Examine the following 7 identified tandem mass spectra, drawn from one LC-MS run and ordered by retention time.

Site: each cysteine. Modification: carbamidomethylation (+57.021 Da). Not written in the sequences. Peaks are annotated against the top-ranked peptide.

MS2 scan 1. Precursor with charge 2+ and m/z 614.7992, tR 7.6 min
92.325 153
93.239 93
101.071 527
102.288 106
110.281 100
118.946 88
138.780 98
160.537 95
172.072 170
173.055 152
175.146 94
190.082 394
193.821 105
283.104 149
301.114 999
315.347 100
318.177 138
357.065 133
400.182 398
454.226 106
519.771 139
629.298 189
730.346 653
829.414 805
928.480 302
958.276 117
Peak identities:
* 101.07 = imm Q
* 172.07 = int. GN
* 173.06 = b2
* 283.10 = b3-H2O
* 301.11 = b3
* 318.18 = y3
* 400.18 = b4
* 519.77 = y10-H2O++
* 629.30 = y6
* 730.35 = y7
* 829.41 = y8
* 928.48 = y9
Sequence: DGQVVTSSHGNK - 0.99

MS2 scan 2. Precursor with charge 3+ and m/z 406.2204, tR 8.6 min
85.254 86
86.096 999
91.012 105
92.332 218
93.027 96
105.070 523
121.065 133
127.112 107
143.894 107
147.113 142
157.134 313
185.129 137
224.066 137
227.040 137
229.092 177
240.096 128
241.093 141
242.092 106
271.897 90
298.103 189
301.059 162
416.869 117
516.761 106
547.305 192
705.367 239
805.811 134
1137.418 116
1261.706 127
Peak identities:
* 86.10 = imm L/I
* 147.11 = y1
* 157.13 = a2
* 185.13 = b2
* 229.09 = int. NN
* 516.76 = y9++
* 547.31 = y4
* 705.37 = y6
Sequence: LANNVGTPM[Oxidation]RK - 0.90

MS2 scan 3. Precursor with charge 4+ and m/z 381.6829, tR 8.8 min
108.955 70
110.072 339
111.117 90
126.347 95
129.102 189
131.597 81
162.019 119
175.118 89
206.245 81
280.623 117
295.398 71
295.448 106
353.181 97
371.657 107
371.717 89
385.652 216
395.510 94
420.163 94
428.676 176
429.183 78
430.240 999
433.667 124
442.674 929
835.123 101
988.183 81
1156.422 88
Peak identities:
* 110.07 = imm H
* 175.12 = y1
* 295.45 = b7+++
* 385.65 = b6++
* 430.24 = y4
* 433.67 = b7-H2O++
* 442.67 = b7++
Sequence: HQDHDHNPLPGTR - 0.90

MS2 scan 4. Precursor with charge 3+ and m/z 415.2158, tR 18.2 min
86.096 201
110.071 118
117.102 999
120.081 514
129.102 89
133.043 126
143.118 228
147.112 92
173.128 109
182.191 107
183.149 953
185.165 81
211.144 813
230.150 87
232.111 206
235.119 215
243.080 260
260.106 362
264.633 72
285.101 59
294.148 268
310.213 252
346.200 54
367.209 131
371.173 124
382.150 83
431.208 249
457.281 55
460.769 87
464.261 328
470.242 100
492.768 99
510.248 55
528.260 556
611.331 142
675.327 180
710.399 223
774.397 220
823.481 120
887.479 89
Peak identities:
* 86.10 = imm L/I
* 110.07 = imm H
* 120.08 = imm F
* 129.10 = y1-H2O
* 133.04 = imm C(cam)
* 147.11 = y1
* 230.15 = y2-CH4SO
* 232.11 = a2
* 260.11 = b2
* 264.63 = y4++
* 294.15 = y2
* 310.21 = int. PLV
* 367.21 = y3-CH4SO
* 371.17 = int. CPL
* 431.21 = y3
* 457.28 = int. PLVF
* 460.77 = y8-CH4SO++
* 464.26 = y4-CH4SO
* 470.24 = b4
* 492.77 = y8++
* 510.25 = y4-H2O
* 528.26 = y4
* 611.33 = y5-CH4SO
* 675.33 = y5
* 710.40 = y6-CH4SO
* 774.40 = y6
* 823.48 = y7-CH4SO
* 887.48 = y7
Sequence: VCPLVFPHM[Oxidation]K - 0.99

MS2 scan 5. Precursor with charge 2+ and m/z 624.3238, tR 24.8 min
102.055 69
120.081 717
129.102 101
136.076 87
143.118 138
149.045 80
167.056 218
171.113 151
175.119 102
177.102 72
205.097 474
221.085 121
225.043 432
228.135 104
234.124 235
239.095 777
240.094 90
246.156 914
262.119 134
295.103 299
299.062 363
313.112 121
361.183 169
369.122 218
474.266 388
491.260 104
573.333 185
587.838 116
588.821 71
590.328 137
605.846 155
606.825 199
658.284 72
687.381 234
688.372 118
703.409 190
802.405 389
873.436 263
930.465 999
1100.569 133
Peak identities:
* 120.08 = imm F
* 143.12 = int. GL-CO
* 171.11 = int. GL
* 175.12 = y1
* 177.10 = a2
* 205.10 = b2
* 228.14 = int. GLG
* 246.16 = y2
* 361.18 = y3
* 474.27 = y4
* 573.33 = y5
* 658.28 = b7-NH3
* 687.38 = y6
* 802.41 = y7
* 873.44 = y8
* 930.47 = y9
* 1100.57 = y11
Sequence: FGLGADNVLDAR - 0.95

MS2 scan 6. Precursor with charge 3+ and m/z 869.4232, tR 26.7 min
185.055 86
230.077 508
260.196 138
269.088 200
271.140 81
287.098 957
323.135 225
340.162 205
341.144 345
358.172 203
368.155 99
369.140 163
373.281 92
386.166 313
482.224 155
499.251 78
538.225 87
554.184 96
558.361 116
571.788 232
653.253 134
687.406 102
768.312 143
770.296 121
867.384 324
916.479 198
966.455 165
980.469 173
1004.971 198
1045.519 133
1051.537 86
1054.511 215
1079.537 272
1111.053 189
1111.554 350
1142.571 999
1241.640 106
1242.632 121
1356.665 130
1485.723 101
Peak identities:
* 230.08 = b2
* 260.20 = y2
* 269.09 = b3-H2O
* 271.14 = int. NGV
* 287.10 = b3
* 323.14 = int. PEN-H2O
* 341.14 = int. PEN
* 358.17 = a4
* 368.16 = b4-H2O
* 369.14 = b4-NH3
* 373.28 = y3
* 386.17 = b4
* 482.22 = b5-NH3
* 499.25 = b5
* 558.36 = y5
* 571.79 = y10++
* 687.41 = y6
* 916.48 = y8
* 1004.97 = y18++
* 1045.52 = y9
* 1054.51 = y19++
* 1111.05 = y20++
* 1111.55 = y20++ 13C
* 1142.57 = y10
* 1241.64 = y11
* 1356.67 = y12
Sequence: DNGVLVTIDGHEDVPENDENALLK - 0.99

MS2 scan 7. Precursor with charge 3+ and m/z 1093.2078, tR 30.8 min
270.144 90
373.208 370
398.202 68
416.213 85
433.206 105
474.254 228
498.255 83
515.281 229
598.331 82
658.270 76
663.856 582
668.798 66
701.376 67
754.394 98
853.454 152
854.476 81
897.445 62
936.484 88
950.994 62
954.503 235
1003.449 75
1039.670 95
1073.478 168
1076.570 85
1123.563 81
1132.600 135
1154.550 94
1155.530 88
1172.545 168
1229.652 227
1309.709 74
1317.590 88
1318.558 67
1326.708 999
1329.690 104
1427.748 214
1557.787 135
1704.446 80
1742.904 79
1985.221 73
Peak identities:
* 373.21 = y3
* 398.20 = b4-H2O
* 416.21 = b4
* 474.25 = y4
* 498.26 = b5-NH3
* 515.28 = b5
* 663.86 = y12++
* 701.38 = y6
* 1073.48 = b11
* 1132.60 = y10
* 1155.53 = b12-NH3
* 1172.55 = b12
* 1229.65 = y11
* 1317.59 = b13-H2O
* 1326.71 = y12
* 1427.75 = y13
* 1742.90 = y16
Sequence: TVTNVGEDGEAVYTVSVETPPGFNIQVTPEK - 0.90

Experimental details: Apoplastic fluid or o-chlorophenol-extracted culture medium proteins (or gel pieces) reduced with TCEP, alkylated, Lys-C/trypsin digested, C18 desalted; flagellin digests extracted without trypsin. Nano-LC C18, Q Exactive DDA, HCD top10. The sample: organism: Arabidopsis thaliana; strain: Columbia; material: native 2D gel piece of submerged culture medium; genotype: wild type; medium: B5 liquid medium with 1% sucrose; extract: in-gel Lys-C/trypsin digest. Protease: trypsin. MS2 spectra: HCD, acquired on Q Exactive.